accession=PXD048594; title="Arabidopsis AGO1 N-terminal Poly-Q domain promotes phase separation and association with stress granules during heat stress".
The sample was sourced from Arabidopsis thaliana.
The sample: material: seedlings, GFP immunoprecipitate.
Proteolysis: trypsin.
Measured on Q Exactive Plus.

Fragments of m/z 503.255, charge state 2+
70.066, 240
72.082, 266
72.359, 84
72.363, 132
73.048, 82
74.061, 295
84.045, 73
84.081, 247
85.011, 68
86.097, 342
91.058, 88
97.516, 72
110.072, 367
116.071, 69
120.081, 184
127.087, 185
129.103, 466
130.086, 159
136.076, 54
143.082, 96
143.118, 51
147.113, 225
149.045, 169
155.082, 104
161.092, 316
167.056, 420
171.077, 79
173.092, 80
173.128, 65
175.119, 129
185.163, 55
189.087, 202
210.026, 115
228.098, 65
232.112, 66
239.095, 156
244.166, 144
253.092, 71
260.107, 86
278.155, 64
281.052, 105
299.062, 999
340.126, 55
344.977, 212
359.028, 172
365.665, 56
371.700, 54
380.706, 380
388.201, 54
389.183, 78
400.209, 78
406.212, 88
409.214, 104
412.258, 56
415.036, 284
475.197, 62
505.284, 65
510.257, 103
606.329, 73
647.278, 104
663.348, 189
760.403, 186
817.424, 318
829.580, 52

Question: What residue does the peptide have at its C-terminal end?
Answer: Lysine [K].

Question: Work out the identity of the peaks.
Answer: 129.103 is y1-H2O, 380.706 is y7^2, 817.424 is y8, 161.092 is a2, 74.061 is a1, 72.082 is immonium V, 84.081 is immonium K-NH3, 70.066 is immonium P, 147.113 is y1, 189.087 is b2, 663.348 is y6, 760.403 is y7, 130.086 is y1-NH3, 409.214 is y8^2, 406.212 is y3, 171.077 is b2-H2O, 389.183 is y3-NH3, 400.209 is y8-H2O^2, 84.045 is immonium Q-NH3, 606.329 is y5, 505.284 is y4, 228.098 is b3-H2O, 278.155 is y2, 388.201 is y3-H2O, 371.700 is y7-H2O^2

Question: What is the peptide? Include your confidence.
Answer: TSGPGTVQMK [secure, 99%]